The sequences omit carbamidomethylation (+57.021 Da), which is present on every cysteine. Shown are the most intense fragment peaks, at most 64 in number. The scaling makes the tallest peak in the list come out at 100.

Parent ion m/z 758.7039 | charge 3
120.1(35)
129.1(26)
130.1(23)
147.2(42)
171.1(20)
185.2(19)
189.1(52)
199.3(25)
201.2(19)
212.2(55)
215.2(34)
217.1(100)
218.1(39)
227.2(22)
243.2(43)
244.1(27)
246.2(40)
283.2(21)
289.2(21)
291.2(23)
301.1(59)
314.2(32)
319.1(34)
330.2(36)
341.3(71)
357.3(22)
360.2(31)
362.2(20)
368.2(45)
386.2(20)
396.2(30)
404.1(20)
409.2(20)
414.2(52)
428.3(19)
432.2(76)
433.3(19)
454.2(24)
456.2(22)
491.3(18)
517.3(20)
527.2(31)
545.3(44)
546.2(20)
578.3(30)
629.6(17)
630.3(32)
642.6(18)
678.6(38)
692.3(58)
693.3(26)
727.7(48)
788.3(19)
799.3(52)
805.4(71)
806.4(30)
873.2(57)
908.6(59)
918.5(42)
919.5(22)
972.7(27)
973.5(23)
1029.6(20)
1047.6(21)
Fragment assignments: 147.2 [y(1) +K] | 218.1 [y(2) +A] | 289.2 [y(3) +A] | 360.2 [y(4) +A] | 491.3 [y(5) +M] | 246.2 [y(5) 2+] | 578.3 [y(6) +S] | 692.3 [y(7) +N] | 805.4 [y(8) +L] | 918.5 [y(9) +L] | 1047.6 [y(10) +E] | 630.3 [y(12) 2+ +PN] | 319.1 [b(2) +[Acetyl]-EM[Oxidation]] | 432.2 [b(3) +L] | 545.3 [b(4) +I] | 788.3 [b(7) +ADG] | 129.1 [y(1)-H2O] | 201.2 [y(2)-NH3] | 301.1 [b(2)-H2O] | 414.2 [b(3)-H2O] | 527.2 [b(4)-H2O] | 404.1 [a(3)] | 517.3 [a(4)] | 433.3 [b(3) iso1] | 546.2 [b(4) iso1] | 693.3 [y(7) iso1] | 806.4 [y(8) iso1] | 919.5 [y(9) iso1]
Shortlist:
1. [Acetyl]-EM[Oxidation]LIADGIDPNELLNSMAAAK: 0.85
Chemical formula: C96H160N24O35S2 | Calculated mass: 2273.0919 Da | Precursor mass error: -0.9 ppm | Matched intensity: 44% | Bond coverage: 15 of 20 | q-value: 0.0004

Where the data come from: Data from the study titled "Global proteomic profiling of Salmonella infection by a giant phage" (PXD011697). Recorded for this sample: organism: Salmonella enterica serovar Typhimurium; material: cells; medium: M9CA medium with glucose. The proteins had been digested by trypsin. Run on Orbitrap Fusion Lumos. MS2 resolution: low (0.5 m/z tolerance).